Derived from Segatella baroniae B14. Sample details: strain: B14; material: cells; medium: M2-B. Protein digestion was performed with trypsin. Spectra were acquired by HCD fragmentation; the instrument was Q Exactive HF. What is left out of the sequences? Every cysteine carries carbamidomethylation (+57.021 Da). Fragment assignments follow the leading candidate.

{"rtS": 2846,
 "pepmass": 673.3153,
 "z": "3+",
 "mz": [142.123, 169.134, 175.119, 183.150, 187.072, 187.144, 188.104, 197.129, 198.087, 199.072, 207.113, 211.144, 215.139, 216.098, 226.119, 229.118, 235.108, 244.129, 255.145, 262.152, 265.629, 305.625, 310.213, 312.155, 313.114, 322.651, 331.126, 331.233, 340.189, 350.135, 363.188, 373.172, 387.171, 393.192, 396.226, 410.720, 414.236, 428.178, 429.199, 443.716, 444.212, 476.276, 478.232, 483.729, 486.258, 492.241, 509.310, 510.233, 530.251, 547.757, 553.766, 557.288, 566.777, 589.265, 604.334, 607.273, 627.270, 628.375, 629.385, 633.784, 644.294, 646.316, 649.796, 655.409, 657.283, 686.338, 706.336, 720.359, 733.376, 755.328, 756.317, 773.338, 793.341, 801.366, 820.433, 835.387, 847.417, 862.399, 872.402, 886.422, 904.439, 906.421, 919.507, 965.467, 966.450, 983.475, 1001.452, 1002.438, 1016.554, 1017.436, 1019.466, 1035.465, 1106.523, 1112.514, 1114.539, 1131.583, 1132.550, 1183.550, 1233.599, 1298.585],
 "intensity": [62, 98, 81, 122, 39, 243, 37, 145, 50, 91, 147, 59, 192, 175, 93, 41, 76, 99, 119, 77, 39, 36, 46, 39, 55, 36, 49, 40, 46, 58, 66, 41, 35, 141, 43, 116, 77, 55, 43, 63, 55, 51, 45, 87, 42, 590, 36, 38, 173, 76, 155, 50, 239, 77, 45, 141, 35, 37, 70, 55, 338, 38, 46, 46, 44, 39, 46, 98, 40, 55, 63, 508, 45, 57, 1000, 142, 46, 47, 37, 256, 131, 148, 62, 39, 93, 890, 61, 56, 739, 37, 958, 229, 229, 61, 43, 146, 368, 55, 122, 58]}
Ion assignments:
175.119  y_1
262.152  y_2
393.192  y_3
530.251  y_4
265.629  y_4^2+
644.294  y_5
322.651  y_5^2+
773.338  y_6
387.171  y_6^2+
886.422  y_7
443.716  y_7^2+
983.475  y_8
492.241  y_8^2+
1112.514  y_9
1183.550  y_10
1298.585  y_11
649.796  y_11^2+
706.336  y_12^2+
235.108  b_2
350.135  b_3
478.232  b_4
607.273  b_5
720.359  b_6
835.387  b_7
906.421  b_8
1035.465  b_9
627.270  y_5-NH3
755.328  y_6-H2O
756.317  y_6-NH3
965.467  y_8-H2O
966.450  y_8-NH3
483.729  y_8-NH3^2+
547.757  y_9-H2O^2+
589.265  b_5-H2O
207.113  a_2
183.150  int PL-CO
187.072  int AD
211.144  int PL
229.118  int ID
244.129  int DK
340.189  int EPL
373.172  int DKE
429.199  int EIDA
444.212  int ADKE
486.258  int DKEI
Match: YADKEIDAEPLENHMSR [0.99]
Monoisotopic mass: 2016.9211 Da | Precursor mass error: +1.5 ppm | Protein match: Gylcosyl hydrolase 115 C-terminal domain-containing protein (PBR_1604, D8DVJ8) | Species: Segatella baroniae
Probably mixed in: ITIDGNEQLTDK [z=2] - b_2 215.139, y_3 363.188, y_4 476.276, y_5 604.334, y_6 733.376, y_7 847.417, y_8 904.439, y_9 1019.466, y_10 1132.550, y_11 1233.599